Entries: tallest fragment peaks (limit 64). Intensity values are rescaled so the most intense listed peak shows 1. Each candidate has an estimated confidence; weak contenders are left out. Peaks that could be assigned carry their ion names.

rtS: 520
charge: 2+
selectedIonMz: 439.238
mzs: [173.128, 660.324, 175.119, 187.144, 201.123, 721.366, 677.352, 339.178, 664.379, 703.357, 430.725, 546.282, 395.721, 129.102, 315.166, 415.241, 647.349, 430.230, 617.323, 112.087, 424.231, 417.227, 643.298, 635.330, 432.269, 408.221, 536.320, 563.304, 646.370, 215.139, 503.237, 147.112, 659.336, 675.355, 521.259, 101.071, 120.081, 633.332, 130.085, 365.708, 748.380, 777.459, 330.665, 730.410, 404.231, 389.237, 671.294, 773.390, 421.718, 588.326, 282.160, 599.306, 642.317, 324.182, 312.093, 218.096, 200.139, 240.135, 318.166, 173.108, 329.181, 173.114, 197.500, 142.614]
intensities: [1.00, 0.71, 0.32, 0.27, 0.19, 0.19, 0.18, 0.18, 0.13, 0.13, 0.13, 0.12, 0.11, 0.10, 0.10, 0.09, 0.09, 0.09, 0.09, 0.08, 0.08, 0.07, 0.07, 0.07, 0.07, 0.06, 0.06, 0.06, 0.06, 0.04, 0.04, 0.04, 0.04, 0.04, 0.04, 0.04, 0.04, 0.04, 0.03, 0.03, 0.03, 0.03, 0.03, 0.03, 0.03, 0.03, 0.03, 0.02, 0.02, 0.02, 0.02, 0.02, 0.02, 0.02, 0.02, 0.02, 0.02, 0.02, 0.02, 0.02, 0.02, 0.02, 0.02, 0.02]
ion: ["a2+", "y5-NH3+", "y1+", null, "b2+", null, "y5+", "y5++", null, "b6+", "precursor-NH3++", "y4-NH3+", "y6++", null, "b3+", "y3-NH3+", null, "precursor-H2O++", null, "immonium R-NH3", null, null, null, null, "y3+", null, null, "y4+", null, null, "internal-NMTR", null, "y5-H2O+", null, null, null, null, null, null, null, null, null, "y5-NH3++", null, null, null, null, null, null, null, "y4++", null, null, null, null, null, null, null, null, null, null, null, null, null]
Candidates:
- SINMTRR (confidence 0.95)
Formula: C34H64N14O11S | Bonds covered: 5 of 6 | Precursor neutral mass: 876.461 Da
Probable second peptide in the scan: TLQKFNK, charge 2, m/z 439.76; its peaks: y1+ 147.112, b2+ 215.139, y3+ 408.221, y4+ 536.320, y5+ 664.379, y6+ 777.459

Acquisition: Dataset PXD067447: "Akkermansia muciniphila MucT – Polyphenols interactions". Origin (species): Akkermansia muciniphila ATCC BAA-835. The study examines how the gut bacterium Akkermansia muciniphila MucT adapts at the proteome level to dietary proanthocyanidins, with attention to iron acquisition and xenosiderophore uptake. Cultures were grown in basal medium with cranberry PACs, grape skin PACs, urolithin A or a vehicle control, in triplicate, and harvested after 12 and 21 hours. Conditions of this sample: strain: MucT (ATCC BAA-835); material: cells; medium: basal medium; treatment: vehicle control; time: 21 h. Proteolysis: trypsin. Instrument: Orbitrap Exploris 480; fragmentation: HCD.